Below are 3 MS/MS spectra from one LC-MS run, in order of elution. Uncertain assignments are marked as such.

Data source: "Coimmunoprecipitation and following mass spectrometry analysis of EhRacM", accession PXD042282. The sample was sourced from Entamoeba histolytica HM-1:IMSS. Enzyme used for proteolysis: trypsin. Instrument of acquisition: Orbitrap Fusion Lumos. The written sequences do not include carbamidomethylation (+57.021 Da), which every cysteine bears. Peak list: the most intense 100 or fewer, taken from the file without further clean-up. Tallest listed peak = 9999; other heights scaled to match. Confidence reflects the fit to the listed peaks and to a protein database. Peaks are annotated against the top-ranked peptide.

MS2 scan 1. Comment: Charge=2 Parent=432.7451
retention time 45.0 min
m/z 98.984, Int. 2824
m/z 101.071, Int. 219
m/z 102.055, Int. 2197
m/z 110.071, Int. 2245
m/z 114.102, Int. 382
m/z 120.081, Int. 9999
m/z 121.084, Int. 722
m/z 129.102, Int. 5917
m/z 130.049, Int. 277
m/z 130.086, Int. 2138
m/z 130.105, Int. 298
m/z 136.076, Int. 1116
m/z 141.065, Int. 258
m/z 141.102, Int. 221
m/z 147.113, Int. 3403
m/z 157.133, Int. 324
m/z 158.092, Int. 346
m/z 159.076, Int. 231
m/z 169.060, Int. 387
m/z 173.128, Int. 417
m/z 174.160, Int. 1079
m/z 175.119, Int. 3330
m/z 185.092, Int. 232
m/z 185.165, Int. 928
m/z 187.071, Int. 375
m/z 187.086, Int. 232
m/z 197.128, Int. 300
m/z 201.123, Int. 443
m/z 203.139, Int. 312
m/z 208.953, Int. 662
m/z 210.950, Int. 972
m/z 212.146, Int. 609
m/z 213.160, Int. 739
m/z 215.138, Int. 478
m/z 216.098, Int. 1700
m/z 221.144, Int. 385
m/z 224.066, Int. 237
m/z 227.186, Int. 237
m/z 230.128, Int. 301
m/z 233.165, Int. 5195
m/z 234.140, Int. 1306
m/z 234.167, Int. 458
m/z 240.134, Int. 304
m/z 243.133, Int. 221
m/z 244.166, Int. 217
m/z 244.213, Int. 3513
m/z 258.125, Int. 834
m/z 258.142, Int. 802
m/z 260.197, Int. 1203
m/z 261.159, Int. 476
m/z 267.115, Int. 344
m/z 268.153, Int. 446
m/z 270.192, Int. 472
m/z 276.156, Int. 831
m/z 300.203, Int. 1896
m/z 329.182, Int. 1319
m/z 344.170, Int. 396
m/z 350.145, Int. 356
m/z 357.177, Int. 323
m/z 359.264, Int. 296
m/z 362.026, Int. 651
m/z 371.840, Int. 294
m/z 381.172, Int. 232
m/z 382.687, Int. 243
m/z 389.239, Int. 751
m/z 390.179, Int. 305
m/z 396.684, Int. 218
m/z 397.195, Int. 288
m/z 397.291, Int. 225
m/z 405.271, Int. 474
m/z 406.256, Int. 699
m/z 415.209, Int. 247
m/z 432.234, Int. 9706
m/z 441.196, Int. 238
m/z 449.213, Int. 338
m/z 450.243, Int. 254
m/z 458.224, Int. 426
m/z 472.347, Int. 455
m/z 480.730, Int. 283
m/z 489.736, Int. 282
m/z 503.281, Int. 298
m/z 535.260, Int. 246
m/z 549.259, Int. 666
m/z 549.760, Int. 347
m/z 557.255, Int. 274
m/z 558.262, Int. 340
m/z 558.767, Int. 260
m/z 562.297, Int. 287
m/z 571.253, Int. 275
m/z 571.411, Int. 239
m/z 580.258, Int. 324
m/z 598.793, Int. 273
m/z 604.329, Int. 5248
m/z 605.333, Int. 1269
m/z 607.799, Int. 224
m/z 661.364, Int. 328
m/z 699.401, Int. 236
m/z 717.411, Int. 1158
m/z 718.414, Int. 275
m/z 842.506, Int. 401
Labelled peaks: y1+ +K at 147.113 | y2+ +E at 276.156 | y3+ +L at 389.239 | y4+ +N at 503.281 | y5+ +T at 604.329 | y6+ +I at 717.411 | b2+ +FI at 261.159 | y1-H2O+ at 129.102 | y1-NH3+ at 130.086 | y2-H2O+ at 258.142 | y6-H2O+ at 699.401 | a2+ at 233.165 | internal ITN at 329.182 | internal NLE at 357.177 | internal TNLE at 458.224 | E immonium at 102.055 | F immonium at 120.081 | F immonium isotope at 121.084 | y1-H2O+ isotope at 130.105 | a2+ isotope at 234.167 | y5+ isotope at 605.333 | y6+ isotope at 718.414
Candidates:
- FITNLEK (confidence 95%)
Formula: C40H65N9O12 | Calculated mass: 863.4753 Da | Precursor mass error: +0.4 ppm | Neutral mass: 863.476 Da | Order not fixed by the main ion series: none

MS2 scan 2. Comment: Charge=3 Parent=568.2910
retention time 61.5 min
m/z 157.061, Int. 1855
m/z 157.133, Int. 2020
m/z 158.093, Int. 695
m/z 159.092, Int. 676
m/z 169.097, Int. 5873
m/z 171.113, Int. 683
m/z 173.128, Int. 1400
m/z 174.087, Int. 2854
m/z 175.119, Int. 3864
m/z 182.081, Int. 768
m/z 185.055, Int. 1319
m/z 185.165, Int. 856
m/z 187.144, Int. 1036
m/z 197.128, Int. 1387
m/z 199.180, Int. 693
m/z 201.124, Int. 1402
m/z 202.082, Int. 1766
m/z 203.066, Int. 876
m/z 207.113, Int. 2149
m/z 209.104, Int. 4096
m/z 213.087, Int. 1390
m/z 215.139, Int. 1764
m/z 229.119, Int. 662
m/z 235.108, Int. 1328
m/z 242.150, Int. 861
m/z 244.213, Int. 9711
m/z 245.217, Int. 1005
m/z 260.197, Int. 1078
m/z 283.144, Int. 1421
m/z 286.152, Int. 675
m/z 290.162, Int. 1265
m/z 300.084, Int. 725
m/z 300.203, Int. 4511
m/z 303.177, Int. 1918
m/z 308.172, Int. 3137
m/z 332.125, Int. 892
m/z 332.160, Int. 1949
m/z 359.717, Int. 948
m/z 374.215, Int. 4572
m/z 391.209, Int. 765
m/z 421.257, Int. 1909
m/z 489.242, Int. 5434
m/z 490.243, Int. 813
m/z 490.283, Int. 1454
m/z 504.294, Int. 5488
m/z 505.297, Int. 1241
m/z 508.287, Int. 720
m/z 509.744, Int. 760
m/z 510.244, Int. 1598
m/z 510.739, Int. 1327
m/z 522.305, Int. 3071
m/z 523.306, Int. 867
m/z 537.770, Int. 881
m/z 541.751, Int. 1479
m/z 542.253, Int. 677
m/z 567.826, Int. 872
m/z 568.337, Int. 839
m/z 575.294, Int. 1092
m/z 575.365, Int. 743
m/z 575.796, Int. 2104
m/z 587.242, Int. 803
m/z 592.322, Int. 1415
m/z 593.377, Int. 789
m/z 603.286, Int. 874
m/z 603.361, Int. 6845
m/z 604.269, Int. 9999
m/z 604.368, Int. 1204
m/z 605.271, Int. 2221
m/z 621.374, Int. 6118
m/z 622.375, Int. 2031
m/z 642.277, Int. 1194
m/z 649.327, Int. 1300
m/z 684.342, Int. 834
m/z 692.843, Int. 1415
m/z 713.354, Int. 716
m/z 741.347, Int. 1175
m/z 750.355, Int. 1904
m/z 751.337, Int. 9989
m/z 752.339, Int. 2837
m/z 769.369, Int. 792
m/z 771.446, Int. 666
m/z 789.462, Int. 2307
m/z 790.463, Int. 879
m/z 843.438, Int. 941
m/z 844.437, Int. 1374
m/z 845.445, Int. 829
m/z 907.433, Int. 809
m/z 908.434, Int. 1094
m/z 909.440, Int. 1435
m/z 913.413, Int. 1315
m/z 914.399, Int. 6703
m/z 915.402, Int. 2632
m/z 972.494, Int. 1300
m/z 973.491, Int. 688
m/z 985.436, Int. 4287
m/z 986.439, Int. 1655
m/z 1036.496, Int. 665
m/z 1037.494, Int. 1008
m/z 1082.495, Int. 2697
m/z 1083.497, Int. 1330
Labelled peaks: none
Candidates: no reliable match
Neutral mass: 1701.851 Da

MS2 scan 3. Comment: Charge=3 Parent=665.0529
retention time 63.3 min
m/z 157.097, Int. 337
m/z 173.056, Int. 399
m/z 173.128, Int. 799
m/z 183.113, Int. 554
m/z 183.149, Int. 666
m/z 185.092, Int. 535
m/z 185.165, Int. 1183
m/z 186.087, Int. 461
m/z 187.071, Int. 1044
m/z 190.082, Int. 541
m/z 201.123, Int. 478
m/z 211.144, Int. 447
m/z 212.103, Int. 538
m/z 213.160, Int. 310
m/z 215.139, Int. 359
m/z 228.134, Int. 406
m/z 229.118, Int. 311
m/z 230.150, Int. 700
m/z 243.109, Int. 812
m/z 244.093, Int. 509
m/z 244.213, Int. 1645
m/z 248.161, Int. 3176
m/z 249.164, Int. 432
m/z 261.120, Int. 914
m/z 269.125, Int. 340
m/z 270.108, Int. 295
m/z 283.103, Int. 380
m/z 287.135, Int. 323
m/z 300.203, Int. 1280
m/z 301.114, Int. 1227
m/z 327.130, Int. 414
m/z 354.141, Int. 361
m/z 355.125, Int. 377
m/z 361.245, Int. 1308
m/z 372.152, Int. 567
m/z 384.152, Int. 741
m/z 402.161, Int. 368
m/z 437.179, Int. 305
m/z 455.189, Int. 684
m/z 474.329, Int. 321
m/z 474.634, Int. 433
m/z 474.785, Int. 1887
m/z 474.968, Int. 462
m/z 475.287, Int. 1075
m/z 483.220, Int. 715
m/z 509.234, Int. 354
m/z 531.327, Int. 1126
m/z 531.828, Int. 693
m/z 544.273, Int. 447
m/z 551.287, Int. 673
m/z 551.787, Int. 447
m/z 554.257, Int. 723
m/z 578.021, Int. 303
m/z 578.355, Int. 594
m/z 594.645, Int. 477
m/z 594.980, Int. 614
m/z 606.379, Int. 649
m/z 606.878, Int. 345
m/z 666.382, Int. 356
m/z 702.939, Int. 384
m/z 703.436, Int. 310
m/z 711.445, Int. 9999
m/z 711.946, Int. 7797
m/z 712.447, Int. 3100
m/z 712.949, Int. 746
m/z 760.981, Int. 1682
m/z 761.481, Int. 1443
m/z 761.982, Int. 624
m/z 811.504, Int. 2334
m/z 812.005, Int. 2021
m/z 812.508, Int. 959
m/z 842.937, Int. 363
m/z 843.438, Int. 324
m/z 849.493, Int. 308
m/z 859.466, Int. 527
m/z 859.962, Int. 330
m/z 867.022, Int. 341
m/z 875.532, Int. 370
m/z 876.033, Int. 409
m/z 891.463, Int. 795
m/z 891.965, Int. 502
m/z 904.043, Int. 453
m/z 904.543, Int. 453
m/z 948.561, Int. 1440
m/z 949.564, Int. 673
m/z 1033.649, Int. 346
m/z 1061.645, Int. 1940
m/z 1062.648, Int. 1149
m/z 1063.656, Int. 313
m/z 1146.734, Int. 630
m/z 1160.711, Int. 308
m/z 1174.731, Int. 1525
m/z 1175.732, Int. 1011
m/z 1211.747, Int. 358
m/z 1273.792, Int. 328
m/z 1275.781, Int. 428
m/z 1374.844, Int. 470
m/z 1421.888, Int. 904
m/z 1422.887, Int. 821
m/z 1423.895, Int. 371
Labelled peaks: none
Candidates: no confident match
Neutral mass: 1992.137 Da